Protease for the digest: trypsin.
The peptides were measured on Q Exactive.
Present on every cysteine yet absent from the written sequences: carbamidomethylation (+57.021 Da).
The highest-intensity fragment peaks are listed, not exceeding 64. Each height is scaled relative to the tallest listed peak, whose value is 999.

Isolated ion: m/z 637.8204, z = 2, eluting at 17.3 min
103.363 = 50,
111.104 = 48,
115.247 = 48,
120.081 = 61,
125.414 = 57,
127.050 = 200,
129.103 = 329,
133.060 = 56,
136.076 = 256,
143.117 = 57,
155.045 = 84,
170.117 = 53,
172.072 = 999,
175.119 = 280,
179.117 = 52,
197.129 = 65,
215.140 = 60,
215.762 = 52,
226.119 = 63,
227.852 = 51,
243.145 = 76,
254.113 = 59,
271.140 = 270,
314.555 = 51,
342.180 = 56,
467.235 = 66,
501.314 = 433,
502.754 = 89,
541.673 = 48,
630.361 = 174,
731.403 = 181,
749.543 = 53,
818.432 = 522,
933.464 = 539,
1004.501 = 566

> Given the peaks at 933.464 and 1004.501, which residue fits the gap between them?
The residue matching the gap of 71.037 is alanine (A), residue mass 71.037.

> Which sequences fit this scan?
GNVADSTEPTKR (confidence 0.99)

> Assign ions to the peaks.
* 155.045 = b2-NH3+
* 172.072 = b2+
* 175.119 = y1+
* 243.145 = a3+
* 254.113 = b3-NH3+
* 271.140 = b3+
* 342.180 = b4+
* 467.235 = y8++
* 501.314 = y4+
* 502.754 = y9++
* 630.361 = y5+
* 731.403 = y6+
* 818.432 = y7+
* 933.464 = y8+
* 1004.501 = y9+

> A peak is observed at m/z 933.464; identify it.
It is y8+ at m/z 933.464: the last 8 residues (DSTEPTKR), charge 1+.

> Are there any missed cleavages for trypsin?
1 missed, following K11.